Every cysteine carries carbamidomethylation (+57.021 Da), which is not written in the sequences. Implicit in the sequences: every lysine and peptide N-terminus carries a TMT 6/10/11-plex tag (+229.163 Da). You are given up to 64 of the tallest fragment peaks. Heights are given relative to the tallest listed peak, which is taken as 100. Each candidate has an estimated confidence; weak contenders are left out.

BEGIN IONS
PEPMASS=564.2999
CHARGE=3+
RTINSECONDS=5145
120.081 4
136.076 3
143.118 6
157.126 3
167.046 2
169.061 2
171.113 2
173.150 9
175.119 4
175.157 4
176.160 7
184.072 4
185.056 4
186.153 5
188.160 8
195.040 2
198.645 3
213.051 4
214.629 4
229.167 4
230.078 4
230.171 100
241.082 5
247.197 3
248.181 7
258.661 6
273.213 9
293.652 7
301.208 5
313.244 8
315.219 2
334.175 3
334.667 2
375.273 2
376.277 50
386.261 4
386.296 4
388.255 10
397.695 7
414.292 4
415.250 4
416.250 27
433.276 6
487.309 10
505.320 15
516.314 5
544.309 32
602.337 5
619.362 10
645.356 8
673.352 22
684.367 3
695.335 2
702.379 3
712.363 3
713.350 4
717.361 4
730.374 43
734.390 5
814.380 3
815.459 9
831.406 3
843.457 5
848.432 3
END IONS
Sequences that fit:
  WQEGLNDNEK 99%
Elemental formula: C68[13C]8H117N17[15N]2O24
Calculated monoisotopic mass: 1689.8728 Da
Precursor error: +3.0 ppm
Backbone bonds with an ion: 9 of 9
Residues the ladder does not order: none
Fragment assignments: [(143.118, "int(GL-CO)"), (171.113, "int(GL)"), (230.078, "int(ND)"), (230.171, "intact tag"), (376.277, "y1"), (388.255, "a1"), (416.250, "b1"), (487.309, "y2-H2O"), (505.320, "y2"), (516.314, "a2"), (544.309, "b2"), (602.337, "y3-NH3"), (619.362, "y3"), (645.356, "a3"), (673.352, "b3"), (702.379, "a4"), (712.363, "b4-H2O"), (713.350, "b4-NH3"), (717.361, "y4-NH3"), (730.374, "b4"), (734.390, "y4"), (815.459, "a5"), (831.406, "y5-NH3"), (843.457, "b5"), (848.432, "y5")]

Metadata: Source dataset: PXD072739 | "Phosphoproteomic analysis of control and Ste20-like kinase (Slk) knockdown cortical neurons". The biological source of the sample is Mus musculus. The study asks which phosphorylation sites in mouse cortical neurons depend on the kinase SLK. Cultured neurons were transduced with control or shRNA against Slk lentivirus (5 replicates each), TMT10plex-labelled, combined, phospho-enriched and fractionated, so each run holds all conditions mixed. The sample: material: cultured cortical neurons; time: 14-15 days in vitro; medium: Basal Medium Eagle with B-27, FBS, glucose, L-glutamine; extract: phosphopeptide enrichment; mixed conditions: control vector (channels 126-128C) and Slk knockdown shRNA (channels 129N-131). Proteins were subjected to digestion with trypsin. MS instrument: Q Exactive | fragmentation: HCD.